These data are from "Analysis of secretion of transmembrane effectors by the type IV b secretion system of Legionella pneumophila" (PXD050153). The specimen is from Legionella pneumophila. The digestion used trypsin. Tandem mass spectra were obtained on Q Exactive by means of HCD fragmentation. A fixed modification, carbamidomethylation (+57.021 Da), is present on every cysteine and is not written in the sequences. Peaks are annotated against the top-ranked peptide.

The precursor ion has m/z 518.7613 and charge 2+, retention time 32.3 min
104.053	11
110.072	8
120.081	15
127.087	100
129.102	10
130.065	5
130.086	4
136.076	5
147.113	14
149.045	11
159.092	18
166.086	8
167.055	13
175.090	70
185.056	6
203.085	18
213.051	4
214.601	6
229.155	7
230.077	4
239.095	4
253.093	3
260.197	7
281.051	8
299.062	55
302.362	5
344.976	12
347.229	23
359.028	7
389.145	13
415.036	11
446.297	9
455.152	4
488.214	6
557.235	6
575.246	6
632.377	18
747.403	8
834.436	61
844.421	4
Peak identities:
147.113 → y(1) +K
260.197 → y(2) +I
347.229 → y(3) +S
446.297 → y(4) +V
632.377 → y(5) +W
747.403 → y(6) +D
834.436 → y(7) +S
203.085 → b(2) +AM
129.102 → y(1)-H2O
130.086 → y(1)-NH3
175.090 → a(2)
389.145 → internal-SDW
488.214 → internal-SDWV
104.053 → imm(M)
159.092 → imm(W)
Candidate sequences:
1. AMSDWVSIK	0.99
Mods: none; Chemical formula: C46H73N11O14S; Monoisotopic mass: 1035.5059 Da; Error: +2.1 ppm; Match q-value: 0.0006; Order taken from the database: A1-M2